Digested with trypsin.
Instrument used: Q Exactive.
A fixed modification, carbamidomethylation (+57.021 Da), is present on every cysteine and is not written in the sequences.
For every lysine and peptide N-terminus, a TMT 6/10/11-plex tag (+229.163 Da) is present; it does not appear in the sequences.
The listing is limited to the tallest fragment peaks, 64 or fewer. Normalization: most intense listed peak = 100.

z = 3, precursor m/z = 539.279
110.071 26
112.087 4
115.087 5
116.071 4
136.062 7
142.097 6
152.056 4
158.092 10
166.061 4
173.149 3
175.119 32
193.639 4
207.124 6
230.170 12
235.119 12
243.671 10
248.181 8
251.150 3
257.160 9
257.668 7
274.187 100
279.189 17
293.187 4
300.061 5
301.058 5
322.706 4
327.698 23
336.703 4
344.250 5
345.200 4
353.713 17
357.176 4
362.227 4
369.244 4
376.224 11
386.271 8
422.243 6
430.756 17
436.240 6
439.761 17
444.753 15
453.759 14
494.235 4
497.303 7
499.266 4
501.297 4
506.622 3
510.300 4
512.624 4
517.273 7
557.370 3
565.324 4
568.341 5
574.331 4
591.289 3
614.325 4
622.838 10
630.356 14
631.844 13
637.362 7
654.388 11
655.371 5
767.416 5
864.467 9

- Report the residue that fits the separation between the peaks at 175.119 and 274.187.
  Spacing 99.068 -> valine (V), residue mass 99.068.

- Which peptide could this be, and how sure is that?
  RQAS(+79.97)PHLQDVR (confidence 99%)

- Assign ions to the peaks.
  y2 (274.187) | y1 (175.119) | H immonium (110.071) | b4-H3PO4++ (327.698) | b6-H3PO4++ (444.753) | y5 (630.356) | internal PH (235.119) | cleaved tag (230.170) | b5-H3PO4++ (376.224) | b4-H3PO4 (654.388) | b9-H3PO4++ (622.838) | y1-NH3 (158.092) | y7 (864.467) | y2-NH3 (257.160) | b1 (386.271) | b2++ (257.668) | y4 (517.273) | b2-NH3 (497.303) | internal PH-CO (207.124) | b3-NH3 (568.341) | y6 (767.416) | y4-H2O (499.266) | b7-H3PO4++ (501.297) | b3++ (293.187) | R-NH3 immonium (112.087) | internal LQD (357.176) | internal HLQD (494.235) | b8-H3PO4++ (565.324) | b1++ (193.639) | internal HL (251.150) | internal PHLQD (591.289) | a3 (557.370) | precursor-H3PO4+++ (506.622)

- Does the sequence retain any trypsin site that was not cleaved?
  1 missed, following R1.

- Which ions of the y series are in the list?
  y1, y2, y4, y5, y6 and y7.